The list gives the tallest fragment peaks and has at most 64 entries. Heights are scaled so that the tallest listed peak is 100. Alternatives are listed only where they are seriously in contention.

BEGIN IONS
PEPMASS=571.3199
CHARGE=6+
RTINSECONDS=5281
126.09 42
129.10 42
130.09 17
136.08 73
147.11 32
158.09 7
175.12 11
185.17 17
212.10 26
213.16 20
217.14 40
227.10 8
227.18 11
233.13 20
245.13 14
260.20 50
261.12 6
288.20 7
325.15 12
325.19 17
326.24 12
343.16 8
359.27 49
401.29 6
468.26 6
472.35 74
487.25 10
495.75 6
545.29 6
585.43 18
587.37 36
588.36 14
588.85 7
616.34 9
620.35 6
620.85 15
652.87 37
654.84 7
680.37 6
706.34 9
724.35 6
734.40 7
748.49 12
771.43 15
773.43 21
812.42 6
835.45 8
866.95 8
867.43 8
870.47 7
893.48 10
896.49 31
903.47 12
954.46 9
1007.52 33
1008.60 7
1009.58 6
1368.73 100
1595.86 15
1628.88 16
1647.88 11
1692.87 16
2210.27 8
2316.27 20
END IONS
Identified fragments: 129.10 y1-H2O; 130.09 y1-NH3; 136.08 Imm-Y; 147.11 y1; 158.09 a2; 185.17 int(IV-CO); 212.10 int(PN); 213.16 int(IV); 227.10 int(PE); 227.18 int(LI); 233.13 int(PY-CO); 260.20 y2; 261.12 int(PY); 325.19 int(PNI); 326.24 int(LIV); 359.27 y3; 468.26 int(KPQN); 472.35 y4; 495.75 b9-NH3++; 545.29 b10-NH3++; 585.43 y5; 748.49 y6; 870.47 b8; 1007.52 b9; 1008.60 y8
Best candidate: NAQLKDSIHVPNIYKPQNKPEPYYLIVLK
P(correct): 0.90
Runners-up: nothing close
Modified residues: none
Theoretical neutral mass: 3421.8762 Da
Mass error: -0.1 ppm
Share of listed intensity explained: 48%
Cleavages seen: 9 of 28
From protein: Merozoite surface protein 1 (MSP1, Q8I0U8)
Taxon: Plasmodium falciparum
Order not fixed by the main ion series: N1-I8, V10-E21, P22-Y23

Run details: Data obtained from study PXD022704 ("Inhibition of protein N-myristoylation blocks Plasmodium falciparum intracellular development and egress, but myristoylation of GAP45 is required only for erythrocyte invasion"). Species sampled: Plasmodium falciparum 3D7. Sample details: strain: 3D7; material: schizont-stage parasites (saponin-lysed infected erythrocytes); treatment: vehicle (DMSO); time: 11 hours labelling, 34 to 45 hours post-invasion; medium: RPMI 1640 with Albumax II; extract: YnMyr-labelled proteins, neutravidin enriched. Protein cleavage by trypsin. Run on Q Exactive.